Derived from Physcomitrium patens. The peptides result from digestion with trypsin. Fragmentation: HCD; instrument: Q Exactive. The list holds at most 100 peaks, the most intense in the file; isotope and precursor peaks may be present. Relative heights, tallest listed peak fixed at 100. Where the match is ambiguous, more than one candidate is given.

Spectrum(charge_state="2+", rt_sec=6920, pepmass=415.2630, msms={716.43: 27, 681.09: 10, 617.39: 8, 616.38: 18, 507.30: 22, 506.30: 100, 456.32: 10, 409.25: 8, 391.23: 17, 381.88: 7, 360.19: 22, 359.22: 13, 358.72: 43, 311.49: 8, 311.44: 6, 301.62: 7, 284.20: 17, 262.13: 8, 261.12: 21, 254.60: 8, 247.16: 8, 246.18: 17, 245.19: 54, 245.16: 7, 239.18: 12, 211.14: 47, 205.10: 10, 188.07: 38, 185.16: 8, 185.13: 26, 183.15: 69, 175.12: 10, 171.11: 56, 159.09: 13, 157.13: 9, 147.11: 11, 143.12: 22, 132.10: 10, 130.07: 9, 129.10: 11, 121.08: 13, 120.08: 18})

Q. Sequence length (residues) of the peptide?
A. A total of 7 residues.

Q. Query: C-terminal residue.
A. Lysine, K.

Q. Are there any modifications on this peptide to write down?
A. No, there is none to report.

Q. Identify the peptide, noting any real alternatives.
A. LPLPYVK
Chance of being right: 0.99

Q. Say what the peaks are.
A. 129.10 (y1-H2O); 147.11 (y1); 183.15 (a2); 211.14 (b2); 246.18 (y2); 358.72 (y6(2+)); 359.22 (y6(2+)+i); 360.19 (internal PYV); 391.23 (y3-H2O); 409.25 (y3); 506.30 (y4); 507.30 (y4+i); 716.43 (y6)

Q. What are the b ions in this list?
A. b2.